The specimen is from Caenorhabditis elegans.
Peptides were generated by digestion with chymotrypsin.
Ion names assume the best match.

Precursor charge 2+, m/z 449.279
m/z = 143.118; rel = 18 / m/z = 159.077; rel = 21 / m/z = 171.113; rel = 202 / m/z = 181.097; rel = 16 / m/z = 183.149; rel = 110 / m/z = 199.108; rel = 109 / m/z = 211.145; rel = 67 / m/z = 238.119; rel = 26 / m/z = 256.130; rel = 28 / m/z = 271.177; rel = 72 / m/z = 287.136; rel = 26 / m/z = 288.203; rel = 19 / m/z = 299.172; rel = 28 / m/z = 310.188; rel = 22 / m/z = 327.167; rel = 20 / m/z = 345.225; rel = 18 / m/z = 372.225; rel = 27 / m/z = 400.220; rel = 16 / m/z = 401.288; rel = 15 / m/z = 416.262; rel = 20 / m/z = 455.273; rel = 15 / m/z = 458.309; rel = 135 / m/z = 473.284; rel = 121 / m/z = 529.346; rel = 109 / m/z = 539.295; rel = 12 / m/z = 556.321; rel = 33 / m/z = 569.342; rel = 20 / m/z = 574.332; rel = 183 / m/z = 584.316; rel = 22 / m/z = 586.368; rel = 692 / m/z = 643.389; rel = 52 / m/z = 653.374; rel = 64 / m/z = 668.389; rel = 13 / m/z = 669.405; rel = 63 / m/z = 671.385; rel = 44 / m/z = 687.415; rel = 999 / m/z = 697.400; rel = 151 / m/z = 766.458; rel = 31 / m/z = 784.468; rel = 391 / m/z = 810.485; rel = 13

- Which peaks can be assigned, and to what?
  288.203 -> y2, 401.288 -> y3, 458.309 -> y4, 529.346 -> y5, 586.368 -> y6, 687.415 -> y7, 784.468 -> y8, 211.145 -> b2, 766.458 -> b8, 271.177 -> y2-NH3, 569.342 -> y6-NH3, 669.405 -> y7-H2O, 183.149 -> a2, 143.118 -> GI-CO internal, 159.077 -> TG internal, 171.113 -> GI internal, 181.097 -> PT-H2O internal, 199.108 -> PT internal, 238.119 -> PTG-H2O internal, 256.130 -> PTG internal, 287.136 -> TGAG internal, 299.172 -> GAGI internal, 327.167 -> PTGA internal

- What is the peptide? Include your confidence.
  1. LPTGAGIRL | 99%

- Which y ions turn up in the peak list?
  y2, y3, y4, y5, y6, y7 and y8.